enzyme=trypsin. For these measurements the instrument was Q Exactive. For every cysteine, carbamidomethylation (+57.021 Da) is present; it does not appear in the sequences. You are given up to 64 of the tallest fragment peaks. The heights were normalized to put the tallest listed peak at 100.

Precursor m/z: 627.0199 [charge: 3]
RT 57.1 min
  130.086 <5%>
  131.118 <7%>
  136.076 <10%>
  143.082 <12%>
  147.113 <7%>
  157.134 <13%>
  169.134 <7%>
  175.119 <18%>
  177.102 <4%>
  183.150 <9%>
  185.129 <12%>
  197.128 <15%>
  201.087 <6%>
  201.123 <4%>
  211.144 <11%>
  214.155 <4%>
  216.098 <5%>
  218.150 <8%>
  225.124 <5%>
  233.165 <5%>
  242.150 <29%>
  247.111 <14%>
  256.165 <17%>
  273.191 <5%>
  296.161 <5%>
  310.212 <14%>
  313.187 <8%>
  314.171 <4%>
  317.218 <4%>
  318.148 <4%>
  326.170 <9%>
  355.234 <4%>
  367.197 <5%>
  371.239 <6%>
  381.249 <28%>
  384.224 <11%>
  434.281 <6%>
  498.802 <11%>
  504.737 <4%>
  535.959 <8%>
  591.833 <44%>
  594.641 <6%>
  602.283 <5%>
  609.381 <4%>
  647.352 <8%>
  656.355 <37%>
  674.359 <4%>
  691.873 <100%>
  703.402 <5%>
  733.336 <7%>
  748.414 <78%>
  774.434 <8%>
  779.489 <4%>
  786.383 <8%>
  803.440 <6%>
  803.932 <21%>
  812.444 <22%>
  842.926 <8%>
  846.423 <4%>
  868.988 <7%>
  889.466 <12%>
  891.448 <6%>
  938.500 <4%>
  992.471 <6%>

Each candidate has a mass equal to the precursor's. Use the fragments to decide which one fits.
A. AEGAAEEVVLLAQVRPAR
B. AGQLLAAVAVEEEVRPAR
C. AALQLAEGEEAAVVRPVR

C = AALQLAEGEEAAVVRPVR.

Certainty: high
Annotation: 143.082 = b2, 157.134 = int AL-CO, 175.119 = y1, 185.129 = int AL, 201.087 = int AE, 214.155 = int LQ-CO, 242.150 = int LQ, 256.165 = b3, 296.161 = int LAE-H2O, 313.187 = int ALQ, 314.171 = int LAE, 355.234 = int LQL, 367.197 = b4-NH3, 371.239 = y3, 384.224 = b4, 434.281 = y8(2+), 498.802 = y9(2+), 591.833 = y11(2+), 609.381 = y5-NH3, 647.352 = y12-H2O(2+), 656.355 = y12(2+), 691.873 = y13(2+), 748.414 = y14(2+), 779.489 = y7-NH3, 803.440 = b16(2+), 803.932 = y15-NH3(2+), 812.444 = y15(2+), 868.988 = y16(2+)
Looks chimeric with: VPLDFEYKDAGTEVVAK, charge 3, m/z 627.66; its peaks: 147.113 = y1, 197.128 = b2, 218.150 = y2, 310.212 = b3, 317.218 = y3, 703.402 = y7, 774.434 = y8, 889.466 = y9